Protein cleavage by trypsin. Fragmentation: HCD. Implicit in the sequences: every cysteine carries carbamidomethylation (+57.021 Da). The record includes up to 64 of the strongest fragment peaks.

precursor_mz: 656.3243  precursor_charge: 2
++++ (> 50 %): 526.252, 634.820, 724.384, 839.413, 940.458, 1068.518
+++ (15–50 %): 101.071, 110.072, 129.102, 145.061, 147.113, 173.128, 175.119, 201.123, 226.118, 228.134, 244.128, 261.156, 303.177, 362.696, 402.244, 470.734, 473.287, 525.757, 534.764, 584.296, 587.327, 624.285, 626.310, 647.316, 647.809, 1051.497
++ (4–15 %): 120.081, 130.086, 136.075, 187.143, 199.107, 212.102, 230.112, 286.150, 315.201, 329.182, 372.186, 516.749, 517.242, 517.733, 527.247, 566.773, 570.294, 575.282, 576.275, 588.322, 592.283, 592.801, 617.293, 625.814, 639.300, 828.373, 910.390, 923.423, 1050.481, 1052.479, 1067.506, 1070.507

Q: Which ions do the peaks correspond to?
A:
* 175.12 = y(1) +R
* 303.18 = y(2) +Q
* 402.24 = y(3) +V
* 473.29 = y(4) +A
* 587.33 = y(5) +N
* 724.38 = y(6) +H
* 362.70 = y(6)++
* 839.41 = y(7) +D
* 940.46 = y(8) +T
* 470.73 = y(8)++
* 1068.52 = y(9) +Q
* 534.76 = y(9)++
* 584.30 = y(10)++ +V
* 145.06 = b(1) +(carb)-T
* 244.13 = b(2) +V
* 372.19 = b(3) +Q
* 910.39 = b(8)
* 286.15 = y(2)-NH3
* 570.29 = y(5)-NH3
* 923.42 = y(8)-NH3
* 1051.50 = y(9)-NH3
* 525.76 = y(9)-H2O++
* 526.25 = y(9)-NH3++
* 226.12 = b(2)-H2O
* 647.32 = precursor-H2O++
* 647.81 = precursor-NH3++
* 212.10 = internal QT-H2O
* 228.13 = internal VQ
* 230.11 = internal QT
* 329.18 = internal VQT
* 101.07 = imm Q
* 110.07 = imm H

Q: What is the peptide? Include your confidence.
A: (carb)-TVQTDHNAVQR
Assignment confidence: 99%
Other candidates: none found

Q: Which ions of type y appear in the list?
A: y1, y2, y3, y4, y5, y6, y7, y8, y9 and y10.

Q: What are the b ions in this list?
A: b1, b2, b3 and b8.